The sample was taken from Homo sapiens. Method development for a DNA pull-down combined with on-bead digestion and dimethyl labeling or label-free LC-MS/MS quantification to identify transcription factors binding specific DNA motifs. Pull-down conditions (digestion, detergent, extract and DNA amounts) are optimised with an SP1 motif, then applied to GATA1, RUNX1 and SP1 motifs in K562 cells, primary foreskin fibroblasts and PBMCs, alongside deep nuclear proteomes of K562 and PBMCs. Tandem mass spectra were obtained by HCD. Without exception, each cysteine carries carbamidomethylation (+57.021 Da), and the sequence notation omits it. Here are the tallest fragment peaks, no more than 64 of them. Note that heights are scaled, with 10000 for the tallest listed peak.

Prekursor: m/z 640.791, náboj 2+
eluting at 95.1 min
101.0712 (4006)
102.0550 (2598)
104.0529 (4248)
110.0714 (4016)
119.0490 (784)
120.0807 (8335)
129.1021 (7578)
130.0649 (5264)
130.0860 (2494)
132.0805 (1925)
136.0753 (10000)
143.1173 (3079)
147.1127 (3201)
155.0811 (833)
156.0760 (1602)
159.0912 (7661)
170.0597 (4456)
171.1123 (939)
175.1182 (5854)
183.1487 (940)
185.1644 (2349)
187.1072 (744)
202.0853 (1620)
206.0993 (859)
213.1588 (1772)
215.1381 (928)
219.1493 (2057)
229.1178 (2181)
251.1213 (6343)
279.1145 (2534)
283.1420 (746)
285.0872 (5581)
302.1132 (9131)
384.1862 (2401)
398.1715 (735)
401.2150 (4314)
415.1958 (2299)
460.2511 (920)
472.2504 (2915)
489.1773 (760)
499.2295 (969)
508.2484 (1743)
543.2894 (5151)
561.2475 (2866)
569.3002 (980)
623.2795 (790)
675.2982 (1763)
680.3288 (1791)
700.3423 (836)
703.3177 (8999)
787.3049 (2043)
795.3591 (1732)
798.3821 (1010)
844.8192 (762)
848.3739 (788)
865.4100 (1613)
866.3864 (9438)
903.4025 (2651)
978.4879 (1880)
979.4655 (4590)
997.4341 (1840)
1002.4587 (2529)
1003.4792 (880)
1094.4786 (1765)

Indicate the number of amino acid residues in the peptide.
Its length is 10 residues.

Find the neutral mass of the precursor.
That works out to 1279.567 Da: (m/z − 1.00728) × 2.

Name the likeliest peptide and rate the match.
1. WDLYCAAPER (confidence 99%)

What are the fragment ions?
y1	175.1182
y3	401.2150
y4	472.2504
y5	543.2894
y6	703.3177
y7	866.3864
y8	979.4655
y9	1094.4786
b2	302.1132
b3	415.1958
y3-NH3	384.1862
y7-H2O	848.3739
E immonium	102.0550
Y immonium	136.0753
W immonium	159.0912

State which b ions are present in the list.
b2 and b3.

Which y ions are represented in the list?
y1, y3, y4, y5, y6, y7, y8 and y9.